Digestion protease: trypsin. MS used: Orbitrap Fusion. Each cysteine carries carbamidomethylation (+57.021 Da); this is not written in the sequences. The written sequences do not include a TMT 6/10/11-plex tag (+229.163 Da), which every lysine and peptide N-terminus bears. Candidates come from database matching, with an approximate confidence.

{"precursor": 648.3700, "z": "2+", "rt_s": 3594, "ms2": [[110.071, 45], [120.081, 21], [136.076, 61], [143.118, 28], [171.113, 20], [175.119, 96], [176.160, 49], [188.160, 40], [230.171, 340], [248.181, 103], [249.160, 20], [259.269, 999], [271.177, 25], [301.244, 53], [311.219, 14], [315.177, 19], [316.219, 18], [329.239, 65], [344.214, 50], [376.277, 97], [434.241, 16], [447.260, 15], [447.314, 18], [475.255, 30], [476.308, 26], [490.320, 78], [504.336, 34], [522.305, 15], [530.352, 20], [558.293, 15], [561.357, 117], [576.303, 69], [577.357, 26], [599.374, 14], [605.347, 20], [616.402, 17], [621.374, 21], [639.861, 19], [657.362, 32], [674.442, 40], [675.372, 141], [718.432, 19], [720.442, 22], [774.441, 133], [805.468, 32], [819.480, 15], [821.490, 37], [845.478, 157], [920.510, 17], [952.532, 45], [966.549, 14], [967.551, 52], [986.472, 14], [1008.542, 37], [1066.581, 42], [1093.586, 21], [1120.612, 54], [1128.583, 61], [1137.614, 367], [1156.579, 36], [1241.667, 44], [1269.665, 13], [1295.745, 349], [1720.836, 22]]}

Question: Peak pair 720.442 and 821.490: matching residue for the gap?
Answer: The gap equals 101.048 and corresponds to threonine (T), which has a residue mass of 101.048.

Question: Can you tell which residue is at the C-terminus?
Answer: Arginine, symbol R.

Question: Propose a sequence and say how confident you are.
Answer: NMTVVAYIR, probability 99%

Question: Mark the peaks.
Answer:
136.076	imm(Y)
175.119	y1
230.171	cleaved tag
271.177	y2-NH3
316.219	a1
344.214	b1
434.241	y3-NH3
447.260	a2
475.255	b2
522.305	y4
558.293	b3-H2O
576.303	b3
621.374	y5
639.861	p-NH3++
657.362	b4-H2O
675.372	b4
720.442	y6
774.441	b5
821.490	y7
845.478	b6
952.532	y8
1008.542	b7
1295.745	p

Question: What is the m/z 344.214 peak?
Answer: Assignment for m/z 344.214: b1, i.e. the first residue (N), charge 1+.

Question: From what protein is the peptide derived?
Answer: Uncharacterized protein YojF (yojF, O31858), residues 40 to 48.